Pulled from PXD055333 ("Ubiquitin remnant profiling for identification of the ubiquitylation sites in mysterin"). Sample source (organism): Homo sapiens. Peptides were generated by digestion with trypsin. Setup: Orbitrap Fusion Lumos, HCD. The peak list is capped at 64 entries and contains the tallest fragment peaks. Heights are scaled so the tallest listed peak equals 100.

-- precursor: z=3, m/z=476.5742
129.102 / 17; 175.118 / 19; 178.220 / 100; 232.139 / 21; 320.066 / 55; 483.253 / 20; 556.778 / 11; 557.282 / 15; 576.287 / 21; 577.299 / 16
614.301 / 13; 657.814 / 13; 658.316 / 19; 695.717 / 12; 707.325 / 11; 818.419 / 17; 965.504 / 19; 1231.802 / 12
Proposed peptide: LSDFFK(+114.04)THYR
Confidence: 99%
Error: +1.0 ppm; Share of listed intensity explained: 41%; Bond coverage: 7 of 9; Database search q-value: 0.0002; Protein: FACT complex subunit SSRP1 (SSRP1, Q08945); Residues: 85-94
What each peak is: 175.118 y1+, 483.253 y6++, 556.778 y7++, 557.282 y7++ iso1, 576.287 y4+, 614.301 y8++, 657.814 y9++, 658.316 y9++ iso1, 818.419 y5+, 965.504 y6+